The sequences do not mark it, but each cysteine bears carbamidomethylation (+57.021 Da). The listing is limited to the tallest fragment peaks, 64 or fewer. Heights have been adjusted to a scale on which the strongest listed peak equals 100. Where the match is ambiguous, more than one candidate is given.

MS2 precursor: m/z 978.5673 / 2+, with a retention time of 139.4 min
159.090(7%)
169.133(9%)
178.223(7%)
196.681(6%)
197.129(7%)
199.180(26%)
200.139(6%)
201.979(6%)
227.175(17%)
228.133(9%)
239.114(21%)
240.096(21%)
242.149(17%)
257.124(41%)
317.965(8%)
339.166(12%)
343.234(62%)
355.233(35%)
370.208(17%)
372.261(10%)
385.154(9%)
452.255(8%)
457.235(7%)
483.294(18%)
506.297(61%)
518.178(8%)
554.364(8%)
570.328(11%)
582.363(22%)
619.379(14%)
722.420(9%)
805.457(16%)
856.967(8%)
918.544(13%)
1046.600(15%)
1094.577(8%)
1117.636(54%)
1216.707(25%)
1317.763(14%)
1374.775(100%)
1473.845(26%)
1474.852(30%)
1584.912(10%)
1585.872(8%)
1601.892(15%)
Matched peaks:
  343.234 y3 +PVK
  506.297 y4 +Y
  619.379 y5 +I
  805.457 y6 +W
  918.544 y7 +L
  1046.600 y8 +Q
  1117.636 y9 +A
  1216.707 y10 +V
  1317.763 y11 +T
  1374.775 y12 +G
  1473.845 y13 +V
  1601.892 y14 +Q
  227.175 b2 +LL
  355.233 b3 +Q
  483.294 b4 +Q
  582.363 b5 +V
  856.967 y15-NH3++
  722.420 b7-H2O
  199.180 a2
  554.364 a5
  169.133 int. PV-CO
  197.129 int. PV
  200.139 int. QV-CO
  228.133 int. QV
  242.149 int. LQ
  257.124 int. QQ
  370.208 int. LQQ
  159.090 imm W
  1474.852 y13 isotope
Match: LLQQVGTVAQLWIYPVK [confident]
Mods: none
Theoretical neutral mass: 1955.1244 Da
Intensity explained: 81%
Bonds covered: 13 of 16
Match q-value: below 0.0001
Source protein: Mitochondrial amidoxime-reducing component 1 (MTARC1, Q5VT66)
Protein positions: 51-67
Species: Homo sapiens
Precursor neutral mass: 1955.120 Da

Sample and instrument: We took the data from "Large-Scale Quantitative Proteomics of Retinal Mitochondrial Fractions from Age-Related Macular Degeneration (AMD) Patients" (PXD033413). Material from Homo sapiens was analysed. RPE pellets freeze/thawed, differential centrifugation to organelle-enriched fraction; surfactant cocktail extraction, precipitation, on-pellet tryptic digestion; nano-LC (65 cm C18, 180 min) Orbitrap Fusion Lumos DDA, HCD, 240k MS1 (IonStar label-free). The sample was digested using trypsin. Acquisition instrument: Orbitrap Fusion Lumos.